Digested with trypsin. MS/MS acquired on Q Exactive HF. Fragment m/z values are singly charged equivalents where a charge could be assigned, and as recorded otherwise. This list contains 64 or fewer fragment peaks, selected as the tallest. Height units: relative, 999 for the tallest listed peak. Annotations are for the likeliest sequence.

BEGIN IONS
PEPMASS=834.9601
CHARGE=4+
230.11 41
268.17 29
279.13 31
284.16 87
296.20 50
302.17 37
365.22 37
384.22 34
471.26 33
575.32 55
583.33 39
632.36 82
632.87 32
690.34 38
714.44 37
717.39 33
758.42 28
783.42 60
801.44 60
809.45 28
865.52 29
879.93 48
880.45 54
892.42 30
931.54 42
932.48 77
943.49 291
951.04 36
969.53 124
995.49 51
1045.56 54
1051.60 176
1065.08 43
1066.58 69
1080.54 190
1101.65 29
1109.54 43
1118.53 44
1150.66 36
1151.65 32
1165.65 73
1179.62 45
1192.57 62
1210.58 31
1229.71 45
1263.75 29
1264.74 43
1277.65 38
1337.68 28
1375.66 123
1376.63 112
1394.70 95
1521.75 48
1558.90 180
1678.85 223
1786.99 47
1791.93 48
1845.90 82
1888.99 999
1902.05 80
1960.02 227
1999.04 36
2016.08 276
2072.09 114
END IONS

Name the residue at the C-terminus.
R, arginine.

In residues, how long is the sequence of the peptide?
Residue count: 33.

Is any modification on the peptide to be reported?
No, nothing to report.

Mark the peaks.
y18+: 1888.99
y9+: 943.49
y19+: 1960.02
y16+: 1678.85
y10+: 1080.54
b10+: 969.53
y13+: 1394.70
b3-H2O+: 284.16
b12+: 1165.65
b11+: 1066.58
b8+: 801.44
b8-H2O+: 783.42
int. PVV: 296.20
y17+: 1791.93
y11+: 1179.62
b3+: 302.17
int. PAPV: 365.22
y7+: 717.39
int. APV: 268.17

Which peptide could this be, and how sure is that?
TTVLGSELPAPVVLAPIGVQSQVHPEGELATAR
Estimated confidence: very high

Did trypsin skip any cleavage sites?
None present.